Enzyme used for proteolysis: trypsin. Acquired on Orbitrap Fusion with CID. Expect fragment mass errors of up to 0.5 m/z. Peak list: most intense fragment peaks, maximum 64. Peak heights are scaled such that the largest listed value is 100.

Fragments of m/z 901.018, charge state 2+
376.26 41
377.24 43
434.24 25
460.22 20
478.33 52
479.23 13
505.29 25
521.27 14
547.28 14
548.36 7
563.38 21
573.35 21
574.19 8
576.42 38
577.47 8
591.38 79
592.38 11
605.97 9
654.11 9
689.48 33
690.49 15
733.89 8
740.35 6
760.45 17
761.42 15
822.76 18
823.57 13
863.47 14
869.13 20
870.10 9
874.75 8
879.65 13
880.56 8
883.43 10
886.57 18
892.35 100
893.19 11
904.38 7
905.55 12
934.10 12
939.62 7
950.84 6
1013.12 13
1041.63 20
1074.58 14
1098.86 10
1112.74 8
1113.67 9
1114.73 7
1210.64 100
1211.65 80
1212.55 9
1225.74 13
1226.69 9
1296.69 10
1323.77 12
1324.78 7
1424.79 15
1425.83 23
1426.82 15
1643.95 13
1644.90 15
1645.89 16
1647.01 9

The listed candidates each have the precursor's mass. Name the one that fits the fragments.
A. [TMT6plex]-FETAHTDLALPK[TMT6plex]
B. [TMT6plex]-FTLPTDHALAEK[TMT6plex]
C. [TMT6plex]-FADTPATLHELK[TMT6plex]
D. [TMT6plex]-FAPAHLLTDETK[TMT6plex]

(B)
Matched b and y fragment ions: 4 for A, 20 for B, 8 for C and 8 for D.

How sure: near certain
Labelled peaks:
mz,ion
376.26,y_1
505.29,y_2
576.42,y_3
689.48,y_4
760.45,y_5
1113.67,y_8
1210.64,y_9
605.97,y_9++
1323.77,y_10
1424.79,y_11
377.24,b_1
478.33,b_2
591.38,b_3
904.38,b_6
1041.63,b_7
521.27,b_7++
1112.74,b_8
1225.74,b_9
1296.69,b_10
1425.83,b_11
460.22,b_2-H2O
573.35,b_3-H2O
886.57,b_6-H2O
563.38,a_3
892.35,parent-H2O++
479.23,b_2 isotope
574.19,b_3-H2O isotope
577.47,y_3 isotope
592.38,b_3 isotope
690.49,y_4 isotope
1114.73,y_8 isotope
1211.65,y_9 isotope
1226.69,b_9 isotope
1324.78,y_10 isotope
1426.82,b_11 isotope